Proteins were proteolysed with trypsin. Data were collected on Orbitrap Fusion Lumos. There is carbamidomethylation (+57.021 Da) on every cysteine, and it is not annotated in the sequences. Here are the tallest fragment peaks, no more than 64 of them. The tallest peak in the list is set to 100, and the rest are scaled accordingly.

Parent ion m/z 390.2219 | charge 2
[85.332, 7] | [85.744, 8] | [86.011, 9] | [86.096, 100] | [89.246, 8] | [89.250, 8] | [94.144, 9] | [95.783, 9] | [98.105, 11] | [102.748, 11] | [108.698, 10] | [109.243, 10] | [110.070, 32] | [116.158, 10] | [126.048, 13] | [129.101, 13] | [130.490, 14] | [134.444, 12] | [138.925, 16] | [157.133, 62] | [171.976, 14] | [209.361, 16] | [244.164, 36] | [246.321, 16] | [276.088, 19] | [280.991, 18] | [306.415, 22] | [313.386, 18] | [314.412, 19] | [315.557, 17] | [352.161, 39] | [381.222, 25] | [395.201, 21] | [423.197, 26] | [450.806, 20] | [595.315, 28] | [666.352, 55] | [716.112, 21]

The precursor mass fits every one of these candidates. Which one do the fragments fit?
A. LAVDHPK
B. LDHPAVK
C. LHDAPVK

A, LAVDHPK.

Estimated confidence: probable, 90%
Fragment ions: 86.096 (imm L/I); 110.070 (imm H); 129.101 (y1-H2O); 157.133 (a2); 244.164 (y2); 352.161 (VDH internal); 381.222 (y3); 423.197 (AVDH internal); 595.315 (y5); 666.352 (y6)